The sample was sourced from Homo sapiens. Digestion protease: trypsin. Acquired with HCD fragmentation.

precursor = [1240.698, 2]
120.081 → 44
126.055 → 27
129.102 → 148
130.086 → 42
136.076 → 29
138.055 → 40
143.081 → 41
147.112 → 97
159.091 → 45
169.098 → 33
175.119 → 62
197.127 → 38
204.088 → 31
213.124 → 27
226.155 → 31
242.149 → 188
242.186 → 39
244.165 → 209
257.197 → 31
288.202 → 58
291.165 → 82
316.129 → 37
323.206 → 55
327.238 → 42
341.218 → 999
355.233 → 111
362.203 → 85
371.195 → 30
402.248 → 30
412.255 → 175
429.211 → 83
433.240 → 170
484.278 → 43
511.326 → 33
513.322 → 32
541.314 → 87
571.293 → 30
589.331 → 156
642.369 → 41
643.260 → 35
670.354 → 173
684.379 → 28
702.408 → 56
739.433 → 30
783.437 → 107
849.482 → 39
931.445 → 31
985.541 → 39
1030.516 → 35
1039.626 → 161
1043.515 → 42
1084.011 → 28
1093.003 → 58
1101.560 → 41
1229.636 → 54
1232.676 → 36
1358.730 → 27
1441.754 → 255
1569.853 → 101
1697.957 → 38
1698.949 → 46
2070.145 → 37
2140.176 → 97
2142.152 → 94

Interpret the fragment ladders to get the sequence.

A neutral mass of 2479.381 Da follows from the precursor at m/z 1240.698 with charge 2+.

y-ion ladder, read starting at the C-terminus, from H2O plus a proton (19.018):
y1 147.112: +128.094 = K
y2 244.165: +97.053 = P
y3 341.218: +97.053 = P
y4 412.255: +71.037 = A
y5 511.326: +99.071 = V
y7 739.433: +228.107 = a mass that would fit D + L/I, or E + V, or M + P
y ion 1441.754: +702.321 = an unread stretch
y ion 1569.853: +128.099 = K
y ion 1697.957: +128.104 = K
End of the y ladder to MH+: 782.43 = an unread stretch

b-ion series, N-terminus onward, starting at 1.007 (a proton):
b2 143.081: +142.074 = a mass that would fit A + A
b3 242.149: +99.068 = V
b4 355.233: +113.084 = L/I
b5 541.314: +186.081 = W
b6 670.354: +129.040 = E
b7 783.437: +113.083 = L/I
b9 1039.626: +256.189 = a mass that would fit K + K
b ion 2140.176: +1100.550 = an unread stretch
Whole peptide (MH+, less water) minus the last b ion: 322.20 = an unread stretch

Sequence with mass gaps: [142.074]VLWELKK[702.321][228.107]VAPPK. I and L are not distinguished.

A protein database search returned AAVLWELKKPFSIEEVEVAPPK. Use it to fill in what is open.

142.074: AA, 142.074 by calculation
702.321: PFSIEE, 702.322 by calculation
228.107: VE, 228.111 by calculation
Calculated mass 2479.373 Da; observed 2479.381 Da.

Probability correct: 99%
Peak assignments:
- 147.11: y1
- 244.17: y2
- 341.22: y3
- 412.26: y4
- 511.33: y5
- 739.43: y7
- 1441.75: y13
- 1569.85: y14
- 1697.96: y15
- 849.48: y15 2+
- 143.08: b2
- 242.15: b3
- 355.23: b4
- 541.31: b5
- 670.35: b6
- 783.44: b7
- 1039.63: b9
- 985.54: b17 2+
- 2140.18: b19
- 129.10: y1-H2O
- 130.09: y1-NH3
- 226.16: y2-H2O
- 323.21: y3-H2O
- 327.24: a4
- 169.10: internal AP
- 242.19: internal LK
- 257.20: internal KK
- 316.13: internal WE
- 429.21: internal LWE
- 120.08: immonium F
- 159.09: immonium W
- 1698.95: y15 iso1